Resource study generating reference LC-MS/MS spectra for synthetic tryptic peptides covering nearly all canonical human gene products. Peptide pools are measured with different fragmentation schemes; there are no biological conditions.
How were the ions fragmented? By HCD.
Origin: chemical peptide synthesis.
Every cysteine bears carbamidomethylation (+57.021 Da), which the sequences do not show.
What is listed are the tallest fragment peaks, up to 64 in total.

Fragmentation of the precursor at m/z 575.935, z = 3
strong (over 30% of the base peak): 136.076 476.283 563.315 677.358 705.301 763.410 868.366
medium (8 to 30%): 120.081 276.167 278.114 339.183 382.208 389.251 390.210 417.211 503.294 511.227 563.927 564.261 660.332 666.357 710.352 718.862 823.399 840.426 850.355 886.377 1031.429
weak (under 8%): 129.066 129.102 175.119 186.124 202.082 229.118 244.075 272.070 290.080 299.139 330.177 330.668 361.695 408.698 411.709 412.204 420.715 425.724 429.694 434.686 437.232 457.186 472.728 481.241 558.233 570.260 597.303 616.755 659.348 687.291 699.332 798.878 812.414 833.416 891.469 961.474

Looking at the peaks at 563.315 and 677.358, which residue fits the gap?
The spacing comes out at 114.043. That corresponds to asparagine (N), residue mass 114.043.

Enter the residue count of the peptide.
A total of 14 residues.

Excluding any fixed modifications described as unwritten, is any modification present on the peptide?
No modification to report.

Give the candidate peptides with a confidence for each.
- ECGKTFYYNSSLTR	99%

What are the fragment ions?
| m/z | ion |
|---|---|
| 136.076 | imm. Y |
| 677.358 | y6 |
| 563.315 | y5 |
| 868.366 | b7-H2O |
| 476.283 | y4 |
| 705.301 | b6-H2O |
| 718.862 | y12 2+ |
| 840.426 | y7 |
| 660.332 | y6-NH3 |
| 389.251 | y3 |
| 823.399 | y7-NH3 |
| 120.081 | imm. F |
| 886.377 | b7 |
| 1031.429 | b8-H2O |
| 278.114 | YN internal |
| 276.167 | y2 |
| 339.183 | y6 2+ |
| 710.352 | y12-NH3 2+ |
| 616.755 | b10-H2O 2+ |
| 420.715 | y7 2+ |
| 272.070 | b2-H2O |
| 412.204 | y7-NH3 2+ |
| 659.348 | y6-H2O |
| 570.260 | parent-NH3 3+ |
| 290.080 | b2 |
| 798.878 | y13 2+ |
| 558.233 | b5-H2O |
| 330.177 | y6-H2O 2+ |
| 175.119 | y1 |
| 434.686 | b7-H2O 2+ |
| 186.124 | y3-H2O 2+ |
| 411.709 | y7-H2O 2+ |
| 457.186 | b4-H2O |
| 330.668 | y6-NH3 2+ |
| 202.082 | NS internal |

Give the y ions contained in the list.
y1, y2, y3, y4, y5, y6, y7, y12 and y13.

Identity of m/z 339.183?
Peak at m/z 339.183, assigned y6 2+: the last 6 residues (NSSLTR), charge 2+.